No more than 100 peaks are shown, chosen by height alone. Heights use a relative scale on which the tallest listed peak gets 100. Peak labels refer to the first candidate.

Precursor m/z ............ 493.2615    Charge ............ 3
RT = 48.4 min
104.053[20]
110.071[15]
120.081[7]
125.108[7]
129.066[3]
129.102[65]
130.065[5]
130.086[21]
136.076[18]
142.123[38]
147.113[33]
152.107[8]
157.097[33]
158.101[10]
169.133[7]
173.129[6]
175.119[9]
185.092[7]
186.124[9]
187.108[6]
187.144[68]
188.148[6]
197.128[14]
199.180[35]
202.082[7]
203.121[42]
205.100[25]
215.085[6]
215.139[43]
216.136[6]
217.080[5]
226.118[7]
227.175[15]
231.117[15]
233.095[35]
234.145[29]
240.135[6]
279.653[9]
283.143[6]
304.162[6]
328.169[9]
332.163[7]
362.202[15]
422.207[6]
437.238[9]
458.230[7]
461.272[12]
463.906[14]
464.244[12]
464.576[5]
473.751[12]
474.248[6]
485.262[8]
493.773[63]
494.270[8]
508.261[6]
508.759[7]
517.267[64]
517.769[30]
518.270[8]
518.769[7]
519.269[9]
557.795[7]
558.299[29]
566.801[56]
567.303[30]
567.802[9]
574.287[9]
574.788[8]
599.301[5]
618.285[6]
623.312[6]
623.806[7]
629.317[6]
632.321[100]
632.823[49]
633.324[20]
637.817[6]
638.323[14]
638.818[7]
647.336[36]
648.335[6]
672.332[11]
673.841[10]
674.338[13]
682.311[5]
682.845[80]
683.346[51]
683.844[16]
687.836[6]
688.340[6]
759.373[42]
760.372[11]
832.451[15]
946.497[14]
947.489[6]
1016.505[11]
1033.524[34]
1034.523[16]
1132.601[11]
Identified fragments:
y1	147.113
y2	234.145
y4	362.202
y5	461.272
y7	647.336
y9	832.451
y10	946.497
y10^2	473.751
y11	1033.524
y11^2	517.267
y12	1132.601
y12^2	566.801
y13^2	632.321
y14^2	682.845
b2	215.139
y1-H2O	129.102
y1-NH3	130.086
y2-H2O	216.136
y11-NH3	1016.505
y11-H2O^2	508.261
y12-H2O^2	557.795
y13-H2O^2	623.312
y13-NH3^2	623.806
y14-H2O^2	673.841
y14-NH3^2	674.338
b2-H2O	197.128
b3-H2O	328.169
a2	187.144
int GA	129.066
int VG	157.097
int GK	186.124
int VS	187.108
int SN	202.082
int MV-CO	203.121
int TM-CO	205.100
int TM-H2O	215.085
int MV	231.117
int TM	233.095
int TMV	332.163
M immonium	104.053
int VG isotope	158.101
a2 isotope	188.148
y10^2 isotope	474.248
y11-H2O^2 isotope	508.759
y11^2 isotope	517.769
y11^2 2nd isotope	518.270
y11^2 3rd isotope	518.769
y12^2 isotope	567.303
y12^2 2nd isotope	567.802
y13^2 isotope	632.823
y13^2 2nd isotope	633.324
y7 isotope	648.335
y14^2 isotope	683.346
y14^2 2nd isotope	683.844
y11 isotope	1034.523
Call: ITMVSNGKGEVGASK
Probability correct: 99%
PTMs: none | Molecular formula: C61H108N18O22S | Calculated monoisotopic mass: 1476.7606 Da | Cleavages seen: 11 of 14 | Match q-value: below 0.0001 | Order not fixed by the main ion series: G7-K8, G9-E10, G12-A13

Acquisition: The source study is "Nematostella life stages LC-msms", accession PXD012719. The sample was taken from Nematostella vectensis. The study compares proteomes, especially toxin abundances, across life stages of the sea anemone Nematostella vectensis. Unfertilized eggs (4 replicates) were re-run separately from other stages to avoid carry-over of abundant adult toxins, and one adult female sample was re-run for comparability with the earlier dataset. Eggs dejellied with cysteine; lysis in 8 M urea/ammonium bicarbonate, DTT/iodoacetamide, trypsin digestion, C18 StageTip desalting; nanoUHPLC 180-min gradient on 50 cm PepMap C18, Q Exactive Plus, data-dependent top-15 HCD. Proteolytic enzyme: trypsin. Fragmentation method: HCD.